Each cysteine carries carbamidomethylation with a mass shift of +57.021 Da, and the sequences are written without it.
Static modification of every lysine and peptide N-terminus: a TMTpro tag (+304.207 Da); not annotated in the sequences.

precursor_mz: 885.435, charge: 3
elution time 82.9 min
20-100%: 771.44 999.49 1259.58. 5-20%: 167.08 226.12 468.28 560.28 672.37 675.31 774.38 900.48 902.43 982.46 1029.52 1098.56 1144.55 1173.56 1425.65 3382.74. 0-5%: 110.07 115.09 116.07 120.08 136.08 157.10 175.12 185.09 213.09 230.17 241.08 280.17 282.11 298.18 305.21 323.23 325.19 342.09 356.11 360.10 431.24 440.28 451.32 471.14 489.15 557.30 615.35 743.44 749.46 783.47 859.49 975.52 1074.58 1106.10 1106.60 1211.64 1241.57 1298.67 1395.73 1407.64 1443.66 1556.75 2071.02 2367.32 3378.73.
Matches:
- YFGVEEDDPSLVPQVDEQQR (confidence 0.99)
Chemical formula: C110[13C]7H177N27[15N]2O41; Intensity explained: 85%; Bonds covered: 18 of 19; Species: Rattus norvegicus; Residues whose order the peaks leave open: none
Assigned peaks: y8+ = 999.49, b8+ = 1259.58, b4+ = 771.44, b5+ = 900.48, y9+ = 1098.56, b7+ = 1144.55, b3+ = 672.37, y6+ = 774.38, b10-H2O+ = 1425.65, y4+ = 560.28, internal-PS-H2O = 167.08, b6+ = 1029.52, y5+ = 675.31, internal-PQ = 226.12, b1+ = 468.28, y8-NH3+ = 982.46, y7+ = 902.43, internal-PS = 185.09, b2+ = 615.35, b8-H2O+ = 1241.57, b10+ = 1443.66, y12+ = 1395.73, y1+ = 175.12, internal-GV = 157.10, internal-PSL = 298.18, a4+ = 743.44, internal-PSL-H2O = 280.17, imm. F = 120.08, y3+ = 431.24, whole tag = 305.21, y11+ = 1298.67, y10+ = 1211.64, internal-EEDD = 489.15, internal-VPQ = 325.19, internal-EDD = 360.10, b11+ = 1556.75, a1+ = 440.28, internal-EDD-H2O = 342.09, imm. Y = 136.08, internal-DP = 213.09

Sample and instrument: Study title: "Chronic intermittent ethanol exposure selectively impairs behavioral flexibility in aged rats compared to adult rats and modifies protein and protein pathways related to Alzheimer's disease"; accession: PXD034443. The origin of the sample is Rattus norvegicus. Recorded for this sample: material: hippocampus; time: young adult (8 weeks old at start); tmt mix: ethanol gavage and water gavage rats; fraction: 11. Protein cleavage by trypsin. Mass spectrometer: Q Exactive HF.